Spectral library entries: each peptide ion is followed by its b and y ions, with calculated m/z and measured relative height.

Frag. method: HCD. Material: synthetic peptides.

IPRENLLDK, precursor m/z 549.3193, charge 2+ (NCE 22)
147.113 / 75 y1,
262.140 / 78 y2,
367.245 / 6 b3,
375.224 / 15 y3,
418.753 / 5 b7++,
444.251 / 6 y7++,
476.267 / 49 b8++,
492.777 / 40 y8++,
602.351 / 8 y5,
610.331 / 7 b5,
723.415 / 29 b6,
836.499 / 90 b7,
951.526 / 100 b8,
984.547 / 6 y8

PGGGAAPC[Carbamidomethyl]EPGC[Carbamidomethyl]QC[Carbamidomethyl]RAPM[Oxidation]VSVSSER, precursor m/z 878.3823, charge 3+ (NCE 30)
155.081 / 4 b2,
175.119 / 6 y1,
212.103 / 7 b3,
269.124 / 12 b4,
340.162 / 33 b5,
411.199 / 58 b6,
508.251 / 3 b7,
668.282 / 3 b8,
697.829 / 3 y12++,
797.325 / 11 b9,
918.911 / 45 y16++,
983.432 / 5 y17++,
1063.448 / 7 y18++,
1111.974 / 100 y19++,
1147.493 / 11 y20++,
1268.543 / 5 y24++

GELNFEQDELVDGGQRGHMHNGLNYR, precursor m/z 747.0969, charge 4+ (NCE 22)
187.071 / 40 b2,
300.155 / 22 b3,
414.198 / 12 b4,
502.740 / 3 y8++,
532.924 / 8 y14+++,
561.267 / 15 b5,
571.266 / 8 y15+++,
571.270 / 8 y9++,
641.983 / 7 y17+++,
661.305 / 3 b18+++,
684.998 / 5 y18+++,
690.309 / 10 b6,
723.340 / 40 y19+++,
766.026 / 56 y20+++,
798.882 / 13 y14++,
809.040 / 100 y21+++,
856.395 / 17 y15++,
858.063 / 95 y22+++,
896.077 / 80 y23+++,
905.929 / 8 y16++,
933.772 / 35 y24+++,
962.471 / 6 y17++

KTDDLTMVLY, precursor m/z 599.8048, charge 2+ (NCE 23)
182.081 / 43 y1,
295.165 / 40 y2,
345.177 / 1 b3,
394.234 / 2 y3,
403.192 / 4 b7++,
452.726 / 31 b8++,
460.204 / 1 b4,
509.268 / 14 b9++,
525.274 / 2 y4,
573.288 / 3 b5,
626.322 / 1 y5,
674.336 / 4 b6,
805.376 / 26 b7,
904.444 / 100 b8,
1017.529 / 62 b9

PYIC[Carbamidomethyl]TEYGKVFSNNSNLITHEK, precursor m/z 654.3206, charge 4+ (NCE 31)
147.113 / 22 y1,
207.111 / 10 y3++,
261.123 / 73 b2,
276.155 / 12 y2,
314.177 / 6 y5++,
370.719 / 10 y6++,
374.207 / 24 b3,
413.214 / 33 y3,
427.740 / 10 y7++,
471.256 / 9 y8++,
514.262 / 88 y4,
528.278 / 4 y9++,
534.238 / 14 b4,
606.292 / 11 b10++,
617.651 / 4 y16+++,
627.346 / 100 y5,
628.815 / 6 y11++,
635.286 / 12 b5,
679.826 / 5 b11++,
694.348 / 10 y18+++,
702.349 / 15 y12++,
723.342 / 5 b12++,
740.430 / 42 y6,
747.692 / 9 y19+++,
751.884 / 8 y13++,
764.328 / 26 b6,
780.364 / 23 b13++,
780.376 / 23 b20+++,
785.386 / 9 y20+++,
823.390 / 8 b21+++,
844.442 / 11 y15++,
854.473 / 51 y7,
925.973 / 7 y16++,
927.392 / 12 b7,
937.923 / 10 b16++,
941.505 / 19 y8,
1041.019 / 8 y18++,
1121.034 / 10 y19++,
1169.591 / 4 y10

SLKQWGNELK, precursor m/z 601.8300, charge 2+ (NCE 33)
147.113 / 44 y1,
201.123 / 13 b2,
260.197 / 35 y2,
329.218 / 8 b3,
389.239 / 7 y3,
457.277 / 31 b4,
472.235 / 8 b8++,
501.772 / 60 y8++,
503.282 / 10 y4,
558.314 / 10 y9++,
560.304 / 55 y5,
643.356 / 6 b5,
700.378 / 4 b6,
746.383 / 100 y6,
814.421 / 2 b7,
874.442 / 65 y7,
943.463 / 12 b8,
1002.537 / 47 y8,
1056.547 / 4 b9

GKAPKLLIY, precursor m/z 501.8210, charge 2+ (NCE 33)
182.081 / 100 y1,
186.124 / 100 b2,
257.161 / 49 b3,
295.165 / 30 y2,
298.200 / 6 b6++,
354.742 / 21 b7++,
411.284 / 21 b8++,
482.309 / 7 b5,
595.393 / 26 b6,
708.477 / 99 b7,
746.481 / 54 y6,
817.518 / 35 y7,
821.561 / 41 b8

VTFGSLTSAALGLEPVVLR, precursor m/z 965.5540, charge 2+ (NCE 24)
175.119 / 5 y1,
201.123 / 3 b2,
288.203 / 10 y2,
387.271 / 11 y3,
405.213 / 4 b4,
583.393 / 44 y5,
605.329 / 8 b6,
706.377 / 10 b7,
712.435 / 35 y6,
825.519 / 16 y7,
864.446 / 6 b9,
865.496 / 14 y17++,
882.541 / 100 y8,
935.483 / 21 b10,
995.625 / 45 y9,
1048.567 / 17 b11,
1066.662 / 44 y10,
1105.589 / 6 b12,
1137.699 / 23 y11,
1224.731 / 31 y12,
1325.779 / 45 y13,
1347.715 / 10 b14,
1438.863 / 8 y14

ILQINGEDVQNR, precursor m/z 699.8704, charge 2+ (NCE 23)
227.175 / 25 b2,
289.162 / 11 y2,
355.234 / 85 b3,
417.220 / 19 y3,
466.215 / 3 y8++,
468.318 / 21 b4,
516.289 / 11 y4,
522.757 / 2 y9++,
582.361 / 13 b5,
586.786 / 62 y10++,
631.316 / 21 y5,
639.382 / 3 b6,
643.328 / 16 y11++,
760.358 / 11 y6,
768.425 / 4 b7,
817.380 / 54 y7,
883.452 / 4 b8,
931.423 / 100 y8,
982.520 / 3 b9,
1044.507 / 62 y9,
1110.579 / 3 b10,
1172.565 / 24 y10

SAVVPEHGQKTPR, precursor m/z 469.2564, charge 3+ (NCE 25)
159.076 / 12 b2,
175.119 / 1 y1,
258.145 / 17 b3,
272.172 / 1 y2,
343.701 / 1 y6++,
357.213 / 3 b4,
373.219 / 1 y3,
412.230 / 5 y7++,
476.752 / 1 y8++,
501.314 / 1 y4,
517.275 / 1 b10++,
525.278 / 100 y9++,
574.812 / 43 y10++,
624.346 / 37 y11++,
629.373 / 1 y5,
659.865 / 2 y12++,
686.394 / 1 y6,
777.389 / 1 b8,
823.453 / 1 y7,
952.496 / 1 y8,
1049.549 / 1 y9

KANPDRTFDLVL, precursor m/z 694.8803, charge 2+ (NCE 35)
132.102 / 9 y1,
200.139 / 9 b2,
231.170 / 14 y2,
314.182 / 10 b3,
341.685 / 1 b6++,
392.209 / 1 b7++,
411.235 / 1 b4,
465.743 / 3 b8++,
523.257 / 100 b9++,
526.262 / 3 b5,
579.799 / 37 b10++,
629.333 / 10 b11++,
682.363 / 2 b6,
783.411 / 1 b7,
863.499 / 5 y7,
930.479 / 2 b8,
978.525 / 1 y8,
1045.506 / 34 b9,
1075.578 / 17 y9,
1158.590 / 14 b10,
1189.621 / 8 y10,
1257.659 / 1 b11,
1260.658 / 4 y11

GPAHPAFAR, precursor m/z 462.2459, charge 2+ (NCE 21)
155.081 / 6 b2,
175.119 / 3 y1,
226.119 / 3 b3,
246.156 / 1 y2,
281.161 / 1 y5++,
349.690 / 31 y6++,
363.178 / 51 b4,
385.209 / 5 y7++,
393.224 / 1 y3,
433.735 / 6 y8++,
460.230 / 2 b5,
464.262 / 3 y4,
531.267 / 1 b6,
561.314 / 100 y5,
678.336 / 1 b7,
698.373 / 9 y6,
749.373 / 3 b8,
769.410 / 9 y7